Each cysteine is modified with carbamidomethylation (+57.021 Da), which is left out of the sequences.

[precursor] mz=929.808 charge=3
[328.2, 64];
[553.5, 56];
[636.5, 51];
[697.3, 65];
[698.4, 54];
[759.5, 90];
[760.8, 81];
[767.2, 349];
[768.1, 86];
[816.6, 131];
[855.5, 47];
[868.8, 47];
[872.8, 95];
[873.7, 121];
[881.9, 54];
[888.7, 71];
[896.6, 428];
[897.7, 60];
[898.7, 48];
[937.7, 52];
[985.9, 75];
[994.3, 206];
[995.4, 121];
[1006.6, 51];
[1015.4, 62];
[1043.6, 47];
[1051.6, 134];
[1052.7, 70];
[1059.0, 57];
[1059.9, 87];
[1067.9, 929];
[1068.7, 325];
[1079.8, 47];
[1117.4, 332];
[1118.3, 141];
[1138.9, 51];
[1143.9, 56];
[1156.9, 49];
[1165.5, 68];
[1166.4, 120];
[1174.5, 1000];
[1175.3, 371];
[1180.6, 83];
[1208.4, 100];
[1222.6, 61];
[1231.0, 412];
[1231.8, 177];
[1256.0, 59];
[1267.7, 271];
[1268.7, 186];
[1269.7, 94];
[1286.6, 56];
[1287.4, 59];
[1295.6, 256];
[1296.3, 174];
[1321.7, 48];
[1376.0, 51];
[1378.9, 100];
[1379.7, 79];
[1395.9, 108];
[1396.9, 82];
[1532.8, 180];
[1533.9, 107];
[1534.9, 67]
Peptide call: TPEINVFLELVHQSEYEEQEIIK
Assignment confidence: 99%
Calculated mass: 2786.4014 Da | Explained intensity: 66% | Bond coverage: 19 of 22 | Organism: Mesomycoplasma hyopneumoniae | Measured neutral mass: 2786.402 Da | Residues whose order the peaks leave open: T1-P2, I21-K23
Peak annotations: 328.2 (b3), 636.5 (b6-H2O), 697.3 (b12 2+), 759.5 (y6), 760.8 (b13 2+), 767.2 (y12 2+), 816.6 (y13 2+), 872.8 (y14 2+), 888.7 (y7), 896.6 (y22 3+ or b8-H2O), 937.7 (y15 2+), 994.3 (y16 2+), 1043.6 (b9), 1051.6 (y8), 1052.7 (y8 iso1), 1067.9 (y17 2+), 1079.8 (b18 2+), 1117.4 (y18 2+), 1143.9 (b19 2+), 1156.9 (b10), 1174.5 (y19 2+), 1180.6 (y9), 1208.4 (b20 2+), 1231.0 (y20 2+), 1267.7 (y10), 1268.7 (y10 iso1), 1295.6 (y21 2+), 1395.9 (y11), 1396.9 (y11 iso1), 1532.8 (y12), 1533.9 (y12 iso1)

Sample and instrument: Species listed for the study: Mesomycoplasma hyopneumoniae 232 and Mycoplasma feriruminatoris. Sample details: strain: 232; material: cells; medium: Hayflick medium without glucose with 0.5% sodium pyruvate; time: 48 h growth. The digestion used trypsin. For these measurements the instrument was LTQ Orbitrap Velos and fragmentation was done by CID. The fragment scans are low resolution (about ±0.5 m/z).